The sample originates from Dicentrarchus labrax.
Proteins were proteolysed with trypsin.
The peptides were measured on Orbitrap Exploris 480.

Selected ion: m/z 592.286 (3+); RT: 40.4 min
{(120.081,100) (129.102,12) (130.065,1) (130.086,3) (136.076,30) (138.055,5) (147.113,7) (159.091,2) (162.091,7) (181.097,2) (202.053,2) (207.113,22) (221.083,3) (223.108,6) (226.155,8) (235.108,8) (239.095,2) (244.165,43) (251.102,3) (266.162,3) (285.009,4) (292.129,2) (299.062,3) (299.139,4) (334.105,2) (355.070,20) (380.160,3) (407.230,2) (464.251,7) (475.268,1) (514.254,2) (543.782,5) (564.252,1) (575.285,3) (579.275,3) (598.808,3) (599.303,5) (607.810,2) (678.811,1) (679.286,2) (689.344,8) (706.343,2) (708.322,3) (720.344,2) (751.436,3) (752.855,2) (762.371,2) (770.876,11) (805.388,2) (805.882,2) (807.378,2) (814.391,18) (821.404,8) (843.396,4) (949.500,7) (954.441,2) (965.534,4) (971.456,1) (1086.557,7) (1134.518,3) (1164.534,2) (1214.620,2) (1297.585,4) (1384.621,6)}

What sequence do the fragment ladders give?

A precursor at m/z 592.286 with charge 3+ means a neutral mass of 1773.836 Da.

The y series is read from the C-terminus and starts from water plus a proton (19.018):
y1 147.113: +128.095 = K
y2 244.165: +97.052 = P
y3 407.230: +163.065 = Y
y4 464.251: +57.021 = G
y5 579.275: +115.024 = D
y6 708.322: +129.047 = E
y7 821.404: +113.082 = L/I
y8 949.500: +128.096 = K
y9 1086.557: +137.057 = H
y10 1214.620: +128.063 = Q
Spacing between the final y ion and MH+: 560.22 = a gap of unknown composition

Beginning at a proton (1.007), read the b ions from the N-terminus:
b2 235.108: +234.101 = possibly A + Y, or F + S, or H + P (order not shown)
b? 954.441: +719.333 = a gap of unknown composition

Joining the ladders at b 235.108 and y 1214.620: 326.12 = tentatively Y + Y

So far the sequence reads <gap 234.101><gap 326.12>QHKLEDGYPK, with masses in place of the unread parts. Mass does not tell L from I, so L stands for either.

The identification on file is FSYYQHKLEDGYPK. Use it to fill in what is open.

234.101: FS, 234.100 by calculation
326.12: YY, 326.127 by calculation
The whole peptide comes to 1773.836 Da, against 1773.836 measured.

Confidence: 99%
Annotated peaks: [(120.081, "immonium F"), (129.102, "y1-H2O"), (130.086, "y1-NH3"), (136.076, "immonium Y"), (147.113, "y1"), (207.113, "a2"), (223.108, "internal SY-CO"), (226.155, "y2-H2O"), (235.108, "b2"), (244.165, "y2"), (251.102, "internal SY"), (266.162, "internal HK"), (292.129, "internal YQ"), (380.160, "b3-H2O"), (407.230, "y3"), (464.251, "y4"), (514.254, "y12^3+"), (543.782, "y9^2+"), (579.275, "y5"), (598.808, "y10-H2O^2+"), (599.303, "y10-NH3^2+"), (607.810, "y10^2+"), (689.344, "y11^2+"), (708.322, "y6"), (770.876, "y12^2+"), (805.388, "y13-H2O^2+"), (814.391, "y13^2+"), (821.404, "y7"), (949.500, "y8"), (954.441, "b7"), (1086.557, "y9"), (1214.620, "y10")]